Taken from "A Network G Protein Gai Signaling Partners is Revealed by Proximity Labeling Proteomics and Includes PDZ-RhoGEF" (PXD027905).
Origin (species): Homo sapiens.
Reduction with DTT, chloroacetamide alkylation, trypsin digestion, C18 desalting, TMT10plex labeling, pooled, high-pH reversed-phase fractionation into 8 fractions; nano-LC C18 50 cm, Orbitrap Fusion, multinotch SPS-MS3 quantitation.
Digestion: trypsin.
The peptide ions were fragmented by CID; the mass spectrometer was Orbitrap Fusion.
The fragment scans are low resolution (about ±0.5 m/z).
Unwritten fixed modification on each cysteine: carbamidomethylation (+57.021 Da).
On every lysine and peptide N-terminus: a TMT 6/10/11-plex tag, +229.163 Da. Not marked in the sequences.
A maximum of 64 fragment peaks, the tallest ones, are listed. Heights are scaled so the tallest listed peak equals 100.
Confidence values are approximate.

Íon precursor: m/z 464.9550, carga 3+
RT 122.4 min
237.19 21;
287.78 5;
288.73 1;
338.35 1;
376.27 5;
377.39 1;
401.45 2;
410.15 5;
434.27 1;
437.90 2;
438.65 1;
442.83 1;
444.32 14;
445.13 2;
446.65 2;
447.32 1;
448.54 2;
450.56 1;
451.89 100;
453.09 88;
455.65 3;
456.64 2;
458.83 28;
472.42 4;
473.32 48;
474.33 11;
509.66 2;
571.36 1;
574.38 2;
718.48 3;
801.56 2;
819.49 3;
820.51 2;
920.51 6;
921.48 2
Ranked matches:
#1 LEVFTTPK | 99%
Formula: C60[13C]8H111N11[15N]2O17; Precursor mass error: +0.1 ppm; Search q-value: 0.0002
Peak annotations: 451.89 b6-H2O 2+, 473.32 y2, 458.83 prec-H2O 3+, 237.19 y2 2+, 444.32 a2, 474.33 y2 isotope, 920.51 b6, 376.27 y1, 410.15 b5 2+, 287.78 y3 2+, 472.42 b2, 718.48 b4, 819.49 b5, 574.38 y3, 820.51 b5 isotope, 377.39 y1 isotope